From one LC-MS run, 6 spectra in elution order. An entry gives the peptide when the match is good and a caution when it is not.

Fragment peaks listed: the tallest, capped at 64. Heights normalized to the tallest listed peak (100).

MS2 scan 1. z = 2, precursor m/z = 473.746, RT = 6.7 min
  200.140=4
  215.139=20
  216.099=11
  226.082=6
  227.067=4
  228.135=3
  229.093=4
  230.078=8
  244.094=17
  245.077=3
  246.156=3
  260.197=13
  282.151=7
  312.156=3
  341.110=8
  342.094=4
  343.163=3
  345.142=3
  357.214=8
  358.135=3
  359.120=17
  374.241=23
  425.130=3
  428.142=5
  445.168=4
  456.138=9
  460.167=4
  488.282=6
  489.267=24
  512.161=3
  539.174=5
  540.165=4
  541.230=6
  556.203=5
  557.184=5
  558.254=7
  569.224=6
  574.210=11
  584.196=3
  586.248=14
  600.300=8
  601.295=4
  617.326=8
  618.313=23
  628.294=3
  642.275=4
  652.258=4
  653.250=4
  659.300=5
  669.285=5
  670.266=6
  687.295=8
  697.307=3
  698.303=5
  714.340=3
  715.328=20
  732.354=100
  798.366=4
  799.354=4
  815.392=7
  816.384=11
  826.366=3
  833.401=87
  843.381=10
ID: LTNEN(deam)NIK
Match probability: 90%
Also possible: LTN(deam)ENNIK 5%
Residues the ladder does not order: I7-K8
Interpreted peaks for the first candidate: 200.140: internal NI-CO | 215.139: b2 | 216.099: internal TN | 226.082: internal NE-H2O | 227.067: internal EN(deam)-H2O | 228.135: internal NI | 230.078: internal N(deam)N | 244.094: internal NE | 245.077: internal EN(deam) | 260.197: y2 | 312.156: b3-NH3 | 341.110: internal NEN(deam)-H2O | 343.163: internal N(deam)NI | 345.142: internal TNE | 357.214: y3-NH3 | 359.120: internal NEN(deam) | 374.241: y3 | 460.167: internal TNEN(deam) | 489.267: y4 | 600.300: y5-H2O | 618.313: y5 | 659.300: a6 | 669.285: b6-H2O | 670.266: b6-NH3 | 687.295: b6 | 714.340: y6-H2O | 715.328: y6-NH3 | 732.354: y6 | 815.392: y7-H2O | 833.401: y7

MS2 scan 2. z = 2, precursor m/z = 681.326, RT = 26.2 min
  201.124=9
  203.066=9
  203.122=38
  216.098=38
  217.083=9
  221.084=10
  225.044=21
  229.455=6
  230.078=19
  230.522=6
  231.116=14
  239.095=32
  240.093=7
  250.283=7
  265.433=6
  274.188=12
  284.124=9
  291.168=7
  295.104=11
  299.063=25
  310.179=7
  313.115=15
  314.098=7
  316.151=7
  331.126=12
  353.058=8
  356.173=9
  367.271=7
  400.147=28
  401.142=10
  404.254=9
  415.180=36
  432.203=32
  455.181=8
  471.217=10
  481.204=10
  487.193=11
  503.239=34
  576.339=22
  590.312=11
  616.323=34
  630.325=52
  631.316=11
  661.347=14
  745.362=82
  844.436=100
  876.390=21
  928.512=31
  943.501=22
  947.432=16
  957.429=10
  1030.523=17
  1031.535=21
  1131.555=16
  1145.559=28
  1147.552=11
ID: NTDSVVELAPC(cam)R with an M+1 precursor
Match probability: 90%
Residues the ladder does not order: N1-T2, P10-R12
Interpreted peaks: 203.066: internal DS | 216.098: b2 | 217.083: internal TD | 313.115: b3-H2O | 314.098: b3-NH3 | 331.126: b3 | 400.147: b4-H2O | 415.180: y3-NH3 | 432.203: y3 | 503.239: y4 | 616.323: y5 | 745.362: y6 | 844.436: y7 | 943.501: y8 | 1030.523: y9 | 1031.535: y9 isotope | 1145.559: y10

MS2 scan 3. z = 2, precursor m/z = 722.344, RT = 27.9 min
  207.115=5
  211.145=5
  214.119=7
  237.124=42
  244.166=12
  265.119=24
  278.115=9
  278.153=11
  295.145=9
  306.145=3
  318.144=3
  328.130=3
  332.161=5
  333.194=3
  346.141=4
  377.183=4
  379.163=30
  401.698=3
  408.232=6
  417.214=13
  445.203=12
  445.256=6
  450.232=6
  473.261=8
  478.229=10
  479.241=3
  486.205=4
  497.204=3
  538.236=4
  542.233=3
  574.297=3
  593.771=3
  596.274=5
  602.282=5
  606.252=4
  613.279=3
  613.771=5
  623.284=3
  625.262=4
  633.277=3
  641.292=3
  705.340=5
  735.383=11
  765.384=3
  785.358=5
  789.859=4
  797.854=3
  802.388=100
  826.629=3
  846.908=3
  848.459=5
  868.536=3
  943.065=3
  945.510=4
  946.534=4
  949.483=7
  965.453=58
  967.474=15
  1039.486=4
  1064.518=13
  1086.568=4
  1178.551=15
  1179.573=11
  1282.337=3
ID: TYNVYPMEQAAR with an M+1 precursor
Match probability: 99%
Residues the ladder does not order: T1-Y2, Q9-R12
Interpreted peaks: 214.119: internal NV | 237.124: a2 | 265.119: b2 | 278.115: internal YN | 377.183: internal YNV | 379.163: b3 | 401.698: y7++ | 445.256: y4 | 450.232: a4 | 478.229: b4 | 486.205: internal PMEQ | 574.297: y5 | 623.284: b5-H2O | 641.292: b5 | 705.340: y6 | 785.358: y7-NH3 | 802.388: y7 | 965.453: y8 | 1064.518: y9 | 1178.551: y10

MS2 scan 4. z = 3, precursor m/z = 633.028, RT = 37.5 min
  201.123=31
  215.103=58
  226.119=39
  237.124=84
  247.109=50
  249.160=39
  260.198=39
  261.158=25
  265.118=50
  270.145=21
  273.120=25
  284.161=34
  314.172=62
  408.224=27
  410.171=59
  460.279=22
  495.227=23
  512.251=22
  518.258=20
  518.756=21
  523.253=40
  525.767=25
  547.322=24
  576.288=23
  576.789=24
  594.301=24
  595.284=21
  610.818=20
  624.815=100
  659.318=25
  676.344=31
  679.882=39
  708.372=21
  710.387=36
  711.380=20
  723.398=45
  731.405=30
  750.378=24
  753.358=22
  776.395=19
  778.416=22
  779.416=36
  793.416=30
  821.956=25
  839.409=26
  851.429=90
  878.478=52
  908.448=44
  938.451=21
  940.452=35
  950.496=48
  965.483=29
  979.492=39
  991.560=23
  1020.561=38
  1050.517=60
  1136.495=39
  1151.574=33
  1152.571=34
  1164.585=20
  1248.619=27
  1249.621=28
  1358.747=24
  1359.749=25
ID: AIAPVSPQITSLTDKDIK
Match probability: 60%
Interpreted peaks: 260.198: y2 | 679.882: y12++ | 723.398: y13++ | 1020.561: y9 | 1358.747: y12 | 1359.749: y12 isotope

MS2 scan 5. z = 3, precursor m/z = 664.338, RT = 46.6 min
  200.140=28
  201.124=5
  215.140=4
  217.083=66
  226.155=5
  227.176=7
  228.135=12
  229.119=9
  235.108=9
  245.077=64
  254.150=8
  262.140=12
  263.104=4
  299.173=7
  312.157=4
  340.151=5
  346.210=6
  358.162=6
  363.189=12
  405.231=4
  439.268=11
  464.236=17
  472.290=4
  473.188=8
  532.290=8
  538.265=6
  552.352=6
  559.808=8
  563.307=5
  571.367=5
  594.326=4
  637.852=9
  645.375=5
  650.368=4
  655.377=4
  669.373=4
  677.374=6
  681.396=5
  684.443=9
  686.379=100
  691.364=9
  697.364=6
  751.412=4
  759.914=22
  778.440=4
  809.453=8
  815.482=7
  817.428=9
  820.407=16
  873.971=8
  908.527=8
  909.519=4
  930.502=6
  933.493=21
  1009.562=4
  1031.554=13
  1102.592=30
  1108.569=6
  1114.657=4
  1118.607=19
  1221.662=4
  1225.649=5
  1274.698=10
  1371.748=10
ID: DELDFPGVK(cam)IEQVTTDK
Match probability: 90%
Residues the ladder does not order: D1-E2, G7-V8, D16-K17
Interpreted peaks: 200.140: internal QV-CO | 201.124: internal VT | 217.083: a2 | 228.135: internal QV | 229.119: internal LD | 235.108: internal DF-CO | 245.077: b2 | 254.150: internal PGV | 262.140: y2 | 263.104: internal DF | 340.151: b3-H2O | 358.162: b3 | 363.189: y3 | 439.268: internal PGVK(cam) | 464.236: y4 | 473.188: b4 | 552.352: internal PGVK(cam)I | 559.808: y9++ | 563.307: y5 | 637.852: y11++ | 677.374: y12-H2O++ | 681.396: internal PGVK(cam)IE | 686.379: y12++ | 691.364: y6 | 759.914: y13++ | 817.428: y14++ | 820.407: y7 | 873.971: y15++ | 933.493: y8 | 1118.607: y9 | 1274.698: y11 | 1371.748: y12

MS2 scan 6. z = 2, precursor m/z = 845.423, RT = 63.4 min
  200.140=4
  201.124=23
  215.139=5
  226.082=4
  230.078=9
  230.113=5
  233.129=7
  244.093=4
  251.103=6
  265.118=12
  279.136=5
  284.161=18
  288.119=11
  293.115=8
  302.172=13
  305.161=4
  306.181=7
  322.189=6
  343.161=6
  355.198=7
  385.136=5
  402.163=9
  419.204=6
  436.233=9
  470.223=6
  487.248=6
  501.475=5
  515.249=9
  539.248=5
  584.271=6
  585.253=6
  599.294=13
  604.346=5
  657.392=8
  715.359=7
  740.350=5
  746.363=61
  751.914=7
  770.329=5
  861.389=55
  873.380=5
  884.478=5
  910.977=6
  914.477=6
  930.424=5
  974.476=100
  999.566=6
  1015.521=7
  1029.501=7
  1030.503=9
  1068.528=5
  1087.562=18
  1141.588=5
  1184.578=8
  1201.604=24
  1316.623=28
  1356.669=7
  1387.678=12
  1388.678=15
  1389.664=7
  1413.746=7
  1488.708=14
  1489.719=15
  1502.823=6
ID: SITADNIIDFYNFR with an M+1 precursor
Match probability: 99%
Residues the ladder does not order: S1-I2, F13-R14
Interpreted peaks: 201.124: b2 | 215.139: internal IT | 230.078: internal DN | 284.161: b3-H2O | 288.119: internal TAD | 302.172: b3 | 305.161: y2-NH3 | 322.189: y2 | 343.161: internal DNI | 355.198: b4-H2O | 402.163: internal TADN | 419.204: y3-NH3 | 436.233: y3 | 470.223: b5-H2O | 539.248: internal IDFY | 584.271: b6-H2O | 585.253: b6-NH3 | 599.294: y4 | 715.359: b7 | 746.363: y5 | 861.389: y6 | 974.476: y7 | 1087.562: y8 | 1184.578: y9-NH3 | 1201.604: y9 | 1316.623: y10 | 1387.678: y11 | 1388.678: y11 isotope | 1488.708: y12 | 1489.719: y12 isotope

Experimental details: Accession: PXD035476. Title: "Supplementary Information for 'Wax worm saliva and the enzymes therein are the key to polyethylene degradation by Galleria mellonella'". The sample material stems from Galleria mellonella. Recorded for this sample: material: saliva; time: larva; medium: beeswax. Proteolytic enzyme: trypsin. The data come from Q Exactive HF.